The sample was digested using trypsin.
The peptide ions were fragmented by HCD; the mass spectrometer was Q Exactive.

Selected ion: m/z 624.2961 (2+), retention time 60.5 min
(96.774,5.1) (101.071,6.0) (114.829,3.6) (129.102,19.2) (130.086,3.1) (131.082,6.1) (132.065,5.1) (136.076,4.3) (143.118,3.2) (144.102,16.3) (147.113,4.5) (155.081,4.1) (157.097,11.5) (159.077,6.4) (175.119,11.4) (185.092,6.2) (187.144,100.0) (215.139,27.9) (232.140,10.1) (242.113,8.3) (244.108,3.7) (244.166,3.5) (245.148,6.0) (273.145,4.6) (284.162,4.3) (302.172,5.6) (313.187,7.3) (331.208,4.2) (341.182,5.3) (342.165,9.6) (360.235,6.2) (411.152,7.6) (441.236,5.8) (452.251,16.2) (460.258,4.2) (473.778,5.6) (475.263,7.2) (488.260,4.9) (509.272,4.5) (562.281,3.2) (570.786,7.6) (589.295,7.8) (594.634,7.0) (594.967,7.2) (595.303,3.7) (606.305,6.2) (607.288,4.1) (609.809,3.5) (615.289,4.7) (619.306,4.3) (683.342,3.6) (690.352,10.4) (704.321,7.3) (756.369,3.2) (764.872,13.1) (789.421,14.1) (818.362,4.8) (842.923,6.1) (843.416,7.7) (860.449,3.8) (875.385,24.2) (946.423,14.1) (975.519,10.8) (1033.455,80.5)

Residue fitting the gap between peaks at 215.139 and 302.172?
The observed gap, 87.033, agrees with the residue mass of serine (S), 87.032.

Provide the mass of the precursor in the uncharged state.
1246.578 Da, from (m/z − 1.00728) × 2.

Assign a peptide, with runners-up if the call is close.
{"TISAGNDEEVGR": "99%"}

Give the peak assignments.
175.119 is y1, 232.140 is y2, 331.208 is y3, 589.295 is y5, 704.321 is y6, 818.362 is y7, 875.385 is y8, 946.423 is y9, 1033.455 is y10, 215.139 is b2, 302.172 is b3, 284.162 is b3-18, 187.144 is a2, 615.289 is parent-18(2+), 129.102 is internal VG-28, 131.082 is internal SA-28, 157.097 is internal VG, 159.077 is internal SA

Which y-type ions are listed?
y1, y2, y3, y5, y6, y7, y8, y9 and y10.

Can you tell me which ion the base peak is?
The peak at m/z 187.144 is assigned to a2, which represents the first 2 residues (TI), charge 1+, minus CO.